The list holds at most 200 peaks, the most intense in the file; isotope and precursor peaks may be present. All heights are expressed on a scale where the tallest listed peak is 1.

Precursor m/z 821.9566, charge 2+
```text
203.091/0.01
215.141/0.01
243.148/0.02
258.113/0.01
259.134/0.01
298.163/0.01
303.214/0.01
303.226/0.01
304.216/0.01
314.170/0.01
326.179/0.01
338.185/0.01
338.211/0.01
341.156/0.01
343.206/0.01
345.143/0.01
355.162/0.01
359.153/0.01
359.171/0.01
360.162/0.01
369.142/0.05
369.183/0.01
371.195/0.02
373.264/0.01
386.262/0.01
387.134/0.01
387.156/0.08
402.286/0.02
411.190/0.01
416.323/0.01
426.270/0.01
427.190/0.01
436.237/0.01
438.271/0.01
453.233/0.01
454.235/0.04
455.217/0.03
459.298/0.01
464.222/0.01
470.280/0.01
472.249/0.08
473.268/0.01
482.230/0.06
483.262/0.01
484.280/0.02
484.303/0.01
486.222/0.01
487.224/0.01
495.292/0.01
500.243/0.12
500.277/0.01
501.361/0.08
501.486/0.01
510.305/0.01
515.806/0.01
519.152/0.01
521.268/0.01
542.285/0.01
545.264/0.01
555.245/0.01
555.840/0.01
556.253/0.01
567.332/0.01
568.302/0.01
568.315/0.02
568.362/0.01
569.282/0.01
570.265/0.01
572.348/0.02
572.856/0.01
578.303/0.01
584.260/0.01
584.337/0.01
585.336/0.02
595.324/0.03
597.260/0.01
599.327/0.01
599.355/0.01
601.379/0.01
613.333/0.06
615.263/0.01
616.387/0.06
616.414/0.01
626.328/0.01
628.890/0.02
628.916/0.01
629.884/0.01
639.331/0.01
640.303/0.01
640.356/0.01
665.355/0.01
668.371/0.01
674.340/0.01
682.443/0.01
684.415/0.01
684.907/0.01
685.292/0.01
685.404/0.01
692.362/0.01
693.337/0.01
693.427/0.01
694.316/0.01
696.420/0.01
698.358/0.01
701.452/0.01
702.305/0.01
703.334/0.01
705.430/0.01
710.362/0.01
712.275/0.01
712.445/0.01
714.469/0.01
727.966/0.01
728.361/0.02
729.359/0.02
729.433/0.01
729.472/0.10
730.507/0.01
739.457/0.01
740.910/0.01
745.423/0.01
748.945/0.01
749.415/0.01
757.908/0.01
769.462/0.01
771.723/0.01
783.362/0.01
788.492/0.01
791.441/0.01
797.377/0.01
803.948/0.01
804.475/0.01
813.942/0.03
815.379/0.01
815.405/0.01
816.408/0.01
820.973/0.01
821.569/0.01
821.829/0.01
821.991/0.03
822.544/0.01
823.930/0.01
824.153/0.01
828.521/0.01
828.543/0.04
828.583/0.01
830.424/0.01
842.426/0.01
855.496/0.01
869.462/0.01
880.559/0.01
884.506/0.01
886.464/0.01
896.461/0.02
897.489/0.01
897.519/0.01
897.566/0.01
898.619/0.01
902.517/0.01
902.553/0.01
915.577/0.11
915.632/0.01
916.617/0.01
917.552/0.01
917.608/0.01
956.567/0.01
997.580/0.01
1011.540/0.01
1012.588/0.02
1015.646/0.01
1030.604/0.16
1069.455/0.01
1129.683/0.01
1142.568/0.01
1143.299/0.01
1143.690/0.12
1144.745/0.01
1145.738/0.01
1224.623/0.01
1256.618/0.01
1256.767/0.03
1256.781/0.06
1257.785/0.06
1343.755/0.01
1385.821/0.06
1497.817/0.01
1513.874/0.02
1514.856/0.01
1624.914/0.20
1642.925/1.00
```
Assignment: EGAELIDSVLDVVRK (0.99)
Modified residues: none; Formula: C71H123N19O25; Calculated monoisotopic mass: 1641.8938 Da; Mass error: +3.0 ppm; Bonds covered: 11 of 14; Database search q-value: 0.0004; Neutral mass: 1641.899 Da; Peptide ends: one end was not made by the enzyme
Assigned peaks: 258.113 -> b3, 369.142 -> b4-H2O, 371.195 -> int. GAEL, 387.156 -> b4, 402.286 -> y3, 470.280 -> int. DVVR, 472.249 -> a5, 482.230 -> b5-H2O, 500.243 -> b5, 501.361 -> y4, 515.806 -> y9++, 572.348 -> y10++, 585.336 -> a6, 599.355 -> y5-NH3, 613.333 -> b6, 616.387 -> y5, 628.890 -> y11++, 684.415 -> y12-H2O++, 684.907 -> y12-NH3++, 712.445 -> y6-NH3, 728.361 -> b7, 729.359 -> b7 iso1, 729.472 -> y6, 797.377 -> b8-H2O, 828.543 -> y7, 897.566 -> y8-H2O, 915.577 -> y8, 1012.588 -> y9-H2O, 1030.604 -> y9, 1142.568 -> b11, 1143.690 -> y10, 1256.767 -> y11, 1385.821 -> y12, 1513.874 -> y14, 1642.925 -> precursor

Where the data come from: Species sampled: Arabidopsis thaliana. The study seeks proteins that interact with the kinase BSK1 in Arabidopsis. Sample conditions: material: seedlings; time: 10 days; extract: anti-GFP immunoprecipitation. The digesting enzyme was trypsin. The instrument was timsTOF Pro, and the fragmentation method was CID.